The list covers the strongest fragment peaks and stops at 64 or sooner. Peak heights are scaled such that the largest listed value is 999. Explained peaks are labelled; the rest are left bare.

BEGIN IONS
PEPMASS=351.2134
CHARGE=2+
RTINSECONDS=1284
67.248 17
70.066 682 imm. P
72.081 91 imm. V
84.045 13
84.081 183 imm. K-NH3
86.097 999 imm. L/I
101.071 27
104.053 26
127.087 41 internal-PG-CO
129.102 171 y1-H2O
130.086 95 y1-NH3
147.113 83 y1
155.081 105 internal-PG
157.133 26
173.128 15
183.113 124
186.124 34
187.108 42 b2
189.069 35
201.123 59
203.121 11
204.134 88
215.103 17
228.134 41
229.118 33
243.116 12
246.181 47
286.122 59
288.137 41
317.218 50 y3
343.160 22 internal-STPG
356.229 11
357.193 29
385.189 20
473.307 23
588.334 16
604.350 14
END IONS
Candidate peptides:
1. VSTPGLK (prob. 50%)
2. VGADIVK (prob. 5%)
3. something unlisted (prob. 45%)
Different peptides fit this precursor.

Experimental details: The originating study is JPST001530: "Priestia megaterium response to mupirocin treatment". The sample comes from Priestia megaterium NBRC 15308 = ATCC 14581. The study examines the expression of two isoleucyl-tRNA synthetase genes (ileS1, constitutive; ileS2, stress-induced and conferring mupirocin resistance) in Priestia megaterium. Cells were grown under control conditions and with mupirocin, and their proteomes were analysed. Sample conditions: strain: NBRC 15308 (ATCC 14581). Enzyme used for proteolysis: trypsin. Source instrument: Q Exactive.